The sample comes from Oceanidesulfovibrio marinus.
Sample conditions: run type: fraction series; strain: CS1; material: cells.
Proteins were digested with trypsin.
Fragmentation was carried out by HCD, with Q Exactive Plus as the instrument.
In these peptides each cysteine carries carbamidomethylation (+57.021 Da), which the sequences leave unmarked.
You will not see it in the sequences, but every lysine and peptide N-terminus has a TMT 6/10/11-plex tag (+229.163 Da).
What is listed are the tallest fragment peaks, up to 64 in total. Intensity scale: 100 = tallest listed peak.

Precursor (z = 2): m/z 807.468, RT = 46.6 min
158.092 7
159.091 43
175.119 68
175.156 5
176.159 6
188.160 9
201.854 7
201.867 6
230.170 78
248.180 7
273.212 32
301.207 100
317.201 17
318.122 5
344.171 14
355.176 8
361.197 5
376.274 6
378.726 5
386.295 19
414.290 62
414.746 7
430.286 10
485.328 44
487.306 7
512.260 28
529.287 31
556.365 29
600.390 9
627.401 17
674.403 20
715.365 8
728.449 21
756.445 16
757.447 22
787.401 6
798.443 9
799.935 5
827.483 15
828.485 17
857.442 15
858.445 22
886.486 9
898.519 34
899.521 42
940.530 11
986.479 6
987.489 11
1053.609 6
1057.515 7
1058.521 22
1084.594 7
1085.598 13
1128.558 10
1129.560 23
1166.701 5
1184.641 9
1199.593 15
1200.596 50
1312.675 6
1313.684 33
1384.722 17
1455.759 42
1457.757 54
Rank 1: SIGIQPDIILCR
Estimated probability: 99%
Modifications: only the fixed ones
Elemental formula: C68[13C]4H125N18[15N]O20S
Share of listed intensity explained: 22%
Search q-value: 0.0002
Protein: CTP synthase (pyrG, A0A6P1ZC07)
Protein positions: 201-212
Ions assigned:
158.092 7 y1-NH3
159.091 43 ?
175.119 68 y1
175.156 5 ?
176.159 6 ?
188.160 9 ?
201.854 7 ?
201.867 6 ?
230.170 78 intact tag
248.180 7 ?
273.212 32 ?
301.207 100 ?
317.201 17 b1
318.122 5 y2-NH3
344.171 14 ?
355.176 8 ?
361.197 5 ?
376.274 6 ?
378.726 5 ?
386.295 19 ?
414.290 62 ?
414.746 7 ?
430.286 10 b2
485.328 44 ?
487.306 7 b3
512.260 28 ?
529.287 31 ?
556.365 29 ?
600.390 9 b4
627.401 17 ?
674.403 20 y5
715.365 8 ?
728.449 21 b5
756.445 16 ?
757.447 22 ?
787.401 6 ?
798.443 9 ?
799.935 5 ?
827.483 15 ?
828.485 17 ?
857.442 15 ?
858.445 22 ?
886.486 9 y7
898.519 34 ?
899.521 42 ?
940.530 11 b7
986.479 6 ?
987.489 11 ?
1053.609 6 b8
1057.515 7 ?
1058.521 22 ?
1084.594 7 ?
1085.598 13 ?
1128.558 10 ?
1129.560 23 ?
1166.701 5 b9
1184.641 9 y10
1199.593 15 ?
1200.596 50 ?
1312.675 6 ?
1313.684 33 ?
1384.722 17 ?
1455.759 42 ?
1457.757 54 ?